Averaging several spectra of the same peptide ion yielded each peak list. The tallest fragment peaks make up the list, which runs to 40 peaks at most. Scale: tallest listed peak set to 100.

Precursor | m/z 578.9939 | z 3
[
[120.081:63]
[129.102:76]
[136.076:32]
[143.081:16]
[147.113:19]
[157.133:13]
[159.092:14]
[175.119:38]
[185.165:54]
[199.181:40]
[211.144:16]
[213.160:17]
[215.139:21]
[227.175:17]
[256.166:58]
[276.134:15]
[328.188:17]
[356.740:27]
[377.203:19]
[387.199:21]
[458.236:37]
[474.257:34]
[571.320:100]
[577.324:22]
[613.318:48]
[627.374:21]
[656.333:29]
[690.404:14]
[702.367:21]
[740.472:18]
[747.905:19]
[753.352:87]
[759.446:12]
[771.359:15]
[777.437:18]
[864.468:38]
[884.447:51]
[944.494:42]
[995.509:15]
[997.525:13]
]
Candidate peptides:
- AKKIDAIMSSLSITEK (99%)
Chemical formula: C75H135N19O25S
Share of listed intensity explained: 27%
Cleavages seen: 7 of 15
Protein: Histidine-binding periplasmic protein (hisJ, P0AEU0)
Location: 83-98
Protein's organism: Escherichia coli
Stretches of unproven order: A1-I7, S12-I13, T14-E15
Fragment annotation:
* 571.32 = b11-NH3 2+
* 129.10 = y1-H2O
* 864.47 = y8
* 577.32 = y5
* 147.11 = y1
* 377.20 = y3
* 777.44 = y7
* 740.47 = b7
* 995.51 = y9
* 690.40 = y6

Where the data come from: The origin of the sample is Escherichia coli. Peptides were fragmented with HCD.